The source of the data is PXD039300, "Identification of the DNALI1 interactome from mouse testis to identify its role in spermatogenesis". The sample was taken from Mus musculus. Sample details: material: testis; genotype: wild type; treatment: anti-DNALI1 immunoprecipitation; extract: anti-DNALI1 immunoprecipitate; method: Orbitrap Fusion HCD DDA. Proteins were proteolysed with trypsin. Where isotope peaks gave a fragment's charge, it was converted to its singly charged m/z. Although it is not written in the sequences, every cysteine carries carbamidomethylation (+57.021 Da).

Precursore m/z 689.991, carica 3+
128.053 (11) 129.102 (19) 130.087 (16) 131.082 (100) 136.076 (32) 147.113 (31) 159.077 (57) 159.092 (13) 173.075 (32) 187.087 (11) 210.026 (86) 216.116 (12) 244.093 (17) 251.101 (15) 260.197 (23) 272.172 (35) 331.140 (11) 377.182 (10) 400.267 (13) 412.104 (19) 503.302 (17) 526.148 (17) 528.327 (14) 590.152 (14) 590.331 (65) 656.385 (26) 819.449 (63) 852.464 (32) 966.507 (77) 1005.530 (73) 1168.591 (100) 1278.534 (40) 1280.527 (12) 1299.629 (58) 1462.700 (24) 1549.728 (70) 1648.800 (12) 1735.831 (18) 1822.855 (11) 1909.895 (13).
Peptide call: SASSSVSYMYWYQQKPR
Confidence: high
Modified residues: none | Specificity: one end was not made by the enzyme | Residues the ladder does not order: S1-A2, P16-R17
Explained peaks:
a2+	131.082
imm. Y	136.076
b2+	159.077
imm. W	159.092
internal SY	251.101
y2+	272.172
y3+	400.267
y4+	528.327
y5+	656.385
y6+	819.449
y7+	1005.530
y8+	1168.591
y9+	1299.629
y10+	1462.700
y11+	1549.728
y12+	1648.800
y13+	1735.831
y14+	1822.855
y15+	1909.895